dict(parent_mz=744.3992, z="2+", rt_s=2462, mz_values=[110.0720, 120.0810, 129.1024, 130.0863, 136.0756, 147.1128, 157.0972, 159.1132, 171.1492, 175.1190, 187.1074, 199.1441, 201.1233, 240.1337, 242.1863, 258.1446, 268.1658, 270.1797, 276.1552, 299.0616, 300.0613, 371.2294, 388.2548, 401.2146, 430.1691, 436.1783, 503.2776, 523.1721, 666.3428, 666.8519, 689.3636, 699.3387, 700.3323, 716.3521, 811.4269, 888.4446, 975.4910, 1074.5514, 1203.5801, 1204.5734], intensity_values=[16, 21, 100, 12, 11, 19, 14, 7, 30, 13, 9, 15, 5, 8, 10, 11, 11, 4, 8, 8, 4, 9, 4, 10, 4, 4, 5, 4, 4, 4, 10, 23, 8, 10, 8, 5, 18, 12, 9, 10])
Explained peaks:
129.1024,a1
130.0863,y1-NH3
147.1128,y1
157.0972,b1
159.1132,int VS-CO
187.1074,int VS
240.1337,int KE-H2O
242.1863,y2-H2O
258.1446,int KE
268.1658,b2-NH3
371.2294,y3-NH3
388.2548,y3
430.1691,int QWD
503.2776,y4
666.3428,y11 2+
689.3636,y5
888.4446,y7
975.4910,y8
1074.5514,y9
1203.5801,y10
1204.5734,y10 isotope
First choice: [Carbamyl]-IKEVSAQWDQLK (99%)
From protein: Spectrin beta chain, erythrocytic (SPTB, P11277) | Observed mass: 1486.784 Da

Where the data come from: Organism of origin: Homo sapiens. Experimental condition: material: lung tissue; clinical group: adjacent non-tumor lung; method: label-free LC-MS/MS, Q Exactive, basic reversed-phase fractionation; fraction: bRPLC fraction 08. Proteolysis: trypsin. Dissociation method: HCD.